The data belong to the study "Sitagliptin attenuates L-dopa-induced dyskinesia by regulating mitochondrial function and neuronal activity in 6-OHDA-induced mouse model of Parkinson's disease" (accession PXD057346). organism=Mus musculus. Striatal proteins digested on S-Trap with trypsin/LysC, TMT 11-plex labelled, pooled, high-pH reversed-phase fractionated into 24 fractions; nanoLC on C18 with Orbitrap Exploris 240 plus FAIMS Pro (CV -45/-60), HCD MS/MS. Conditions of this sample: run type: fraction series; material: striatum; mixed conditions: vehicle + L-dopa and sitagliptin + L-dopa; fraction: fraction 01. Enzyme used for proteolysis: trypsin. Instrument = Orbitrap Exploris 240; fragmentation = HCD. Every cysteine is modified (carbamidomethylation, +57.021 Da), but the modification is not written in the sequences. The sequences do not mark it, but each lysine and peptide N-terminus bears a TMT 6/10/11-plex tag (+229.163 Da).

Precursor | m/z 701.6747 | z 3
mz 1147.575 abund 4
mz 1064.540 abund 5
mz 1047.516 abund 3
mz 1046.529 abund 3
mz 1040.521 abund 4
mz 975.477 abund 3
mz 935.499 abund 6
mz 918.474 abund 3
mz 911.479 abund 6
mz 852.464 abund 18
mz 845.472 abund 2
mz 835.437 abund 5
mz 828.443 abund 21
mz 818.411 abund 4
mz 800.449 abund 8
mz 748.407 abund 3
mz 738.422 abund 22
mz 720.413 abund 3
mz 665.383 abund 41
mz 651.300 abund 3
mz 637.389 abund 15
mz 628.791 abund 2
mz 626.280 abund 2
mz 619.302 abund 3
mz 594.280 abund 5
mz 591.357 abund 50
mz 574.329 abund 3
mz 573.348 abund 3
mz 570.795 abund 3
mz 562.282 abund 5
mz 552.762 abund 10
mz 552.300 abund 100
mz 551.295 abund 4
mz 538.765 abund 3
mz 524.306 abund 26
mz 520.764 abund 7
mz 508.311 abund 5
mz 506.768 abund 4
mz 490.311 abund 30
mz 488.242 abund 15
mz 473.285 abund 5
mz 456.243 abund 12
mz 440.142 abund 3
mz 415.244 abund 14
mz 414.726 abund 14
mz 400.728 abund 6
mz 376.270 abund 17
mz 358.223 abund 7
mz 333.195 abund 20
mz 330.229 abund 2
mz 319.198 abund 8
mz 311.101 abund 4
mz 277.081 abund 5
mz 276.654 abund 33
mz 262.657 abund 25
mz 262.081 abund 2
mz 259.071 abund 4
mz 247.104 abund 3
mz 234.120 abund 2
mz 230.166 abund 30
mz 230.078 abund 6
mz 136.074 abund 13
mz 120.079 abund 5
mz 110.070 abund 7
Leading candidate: QGHIYM[Oxidation]EM[Oxidation]NFTNK, probability 0.99
Calculated monoisotopic mass: 2102.0331 Da | Precursor mass error: -14.6 ppm | Protein: AP-2 complex subunit beta (Ap2b1, Q9DBG3) | Position in protein: 733-745 | Protein's organism: Mus musculus | Residues the ladder does not order: none
Ion assignments: Imm-H 110.070; Imm-F 120.079; Imm-Y 136.074; cleaved tag 230.166; internal-M[Oxidation]E-H2O 259.071; internal-M[Oxidation]N 262.081; b3^2+ 276.654; internal-M[Oxidation]E 277.081; internal-YM[Oxidation] 311.101; a1 330.229; b4^2+ 333.195; b1 358.223; y1 376.270; b5^2+ 414.726; b2 415.244; internal-YM[Oxidation]E 440.142; y2-NH3 473.285; b6^2+ 488.242; y2 490.311; a3 524.306; b3 552.300; b7^2+ 552.762; y3-H2O 573.348; y3-NH3 574.329; y3 591.357; b8^2+ 626.280; a4 637.389; b4 665.383; y4-H2O 720.413; y4 738.422; a5 800.449; b5 828.443; y5-NH3 835.437; y5 852.464; b6-CH4SO 911.479; y6-CH4SO 935.499; b6 975.477; b7-CH4SO 1040.521; y7-CH4SO 1064.540